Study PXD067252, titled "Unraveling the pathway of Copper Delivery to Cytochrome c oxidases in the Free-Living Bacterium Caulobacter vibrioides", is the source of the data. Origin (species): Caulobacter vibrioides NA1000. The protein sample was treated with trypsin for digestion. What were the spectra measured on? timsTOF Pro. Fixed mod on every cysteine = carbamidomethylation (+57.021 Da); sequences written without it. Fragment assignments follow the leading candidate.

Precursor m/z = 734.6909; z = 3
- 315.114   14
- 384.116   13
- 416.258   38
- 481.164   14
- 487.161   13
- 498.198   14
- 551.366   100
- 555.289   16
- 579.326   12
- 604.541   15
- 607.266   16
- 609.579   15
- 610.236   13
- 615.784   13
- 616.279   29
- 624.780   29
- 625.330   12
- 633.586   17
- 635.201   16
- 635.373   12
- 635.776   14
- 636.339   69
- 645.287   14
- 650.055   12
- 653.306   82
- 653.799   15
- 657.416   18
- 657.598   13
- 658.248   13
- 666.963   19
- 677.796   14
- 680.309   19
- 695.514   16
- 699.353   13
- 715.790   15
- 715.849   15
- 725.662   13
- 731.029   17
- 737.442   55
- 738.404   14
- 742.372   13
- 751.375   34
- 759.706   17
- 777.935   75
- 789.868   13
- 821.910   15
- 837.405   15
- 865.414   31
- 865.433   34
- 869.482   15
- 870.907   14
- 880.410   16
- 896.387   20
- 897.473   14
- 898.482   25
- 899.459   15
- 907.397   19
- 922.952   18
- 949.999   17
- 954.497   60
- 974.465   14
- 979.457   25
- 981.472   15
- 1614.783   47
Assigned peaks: 416.258 is y4, 579.326 is y5, 636.339 is y6, 751.375 is y7, 865.414 is y9, 979.457 is y10, 624.780 is y13 2+, 653.306 is y14 2+, 551.366 is b5, 737.442 is b6, 897.473 is b7, 954.497 is b8, 615.784 is y13-H2O 2+, 616.279 is y13-NH3 2+, 869.482 is a7, 315.114 is internal CGP
Best hit: RPVVVWCGPGDNGGDGYVAAR
Match probability: 0.99
Modifications: only the fixed ones; Elemental formula: C95H144N30O29S; Calculated monoisotopic mass: 2201.0436 Da; Share of listed intensity explained: 42%; Residues the ladder does not order: R1-V5, P9-D11, V18-R21